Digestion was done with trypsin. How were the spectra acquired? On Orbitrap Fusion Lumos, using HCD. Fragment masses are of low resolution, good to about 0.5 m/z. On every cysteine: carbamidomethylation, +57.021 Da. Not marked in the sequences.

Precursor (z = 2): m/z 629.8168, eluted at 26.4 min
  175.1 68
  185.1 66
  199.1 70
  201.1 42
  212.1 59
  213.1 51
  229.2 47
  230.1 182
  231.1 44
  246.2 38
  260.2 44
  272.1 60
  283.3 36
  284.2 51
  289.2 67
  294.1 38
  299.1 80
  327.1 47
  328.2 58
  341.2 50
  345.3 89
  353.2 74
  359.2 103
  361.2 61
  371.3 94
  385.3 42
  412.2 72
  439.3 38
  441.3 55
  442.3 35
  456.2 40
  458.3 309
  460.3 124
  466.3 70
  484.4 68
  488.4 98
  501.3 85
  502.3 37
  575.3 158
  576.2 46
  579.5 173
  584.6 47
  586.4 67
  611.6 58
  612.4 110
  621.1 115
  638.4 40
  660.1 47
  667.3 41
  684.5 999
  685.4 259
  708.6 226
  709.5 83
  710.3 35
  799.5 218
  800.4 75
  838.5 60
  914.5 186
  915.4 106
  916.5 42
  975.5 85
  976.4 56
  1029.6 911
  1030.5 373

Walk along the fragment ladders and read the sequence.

The 2+ precursor at m/z 629.8168 corresponds to a neutral mass of 1257.619 Da.

From a start of water plus a proton (19.018), the y ions read from the C-terminal end:
y1 175.1: +156.1 = R
y2 246.2: +71.1 = A
y3 359.2: +113.0 = L/I
y4 488.4: +129.2 = E
y6 684.5: +196.1 = possibly P + V
y7 799.5: +115.0 = D
y8 914.5: +115.0 = D
y9 1029.6: +115.1 = D
Spacing between the final y ion and MH+: 229.0 = possibly D + N, or K/Q + T

We read the b series from the N-terminus, starting from a proton (1.007):
b2 230.1: +229.1 = possibly D + N, or K/Q + T
b3 345.3: +115.2 = D
b4 460.3: +115.0 = D
b5 575.3: +115.0 = D

What the steps support is [229.1 Da]DDD[196.1 Da]ELAR; they leave the rest open. Read L as L or I.

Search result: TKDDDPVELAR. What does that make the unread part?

229.1: TK, 229.143 by calculation
196.1: PV, 196.121 by calculation
The whole peptide comes to 1257.620 Da, against 1257.619 measured.

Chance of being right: 99%
Peak annotations: 175.1 (y1); 212.1 (b2-H2O); 229.2 (y2-NH3); 230.1 (b2); 246.2 (y2); 328.2 (b3-NH3); 345.3 (b3); 359.2 (y3); 460.3 (b4); 488.4 (y4); 575.3 (b5); 576.2 (b5+i); 579.5 (y10^2); 621.1 (p-H2O^2); 684.5 (y6); 685.4 (y6+i); 799.5 (y7); 800.4 (y7+i); 914.5 (y8); 915.4 (y8+i); 1029.6 (y9); 1030.5 (y9+i)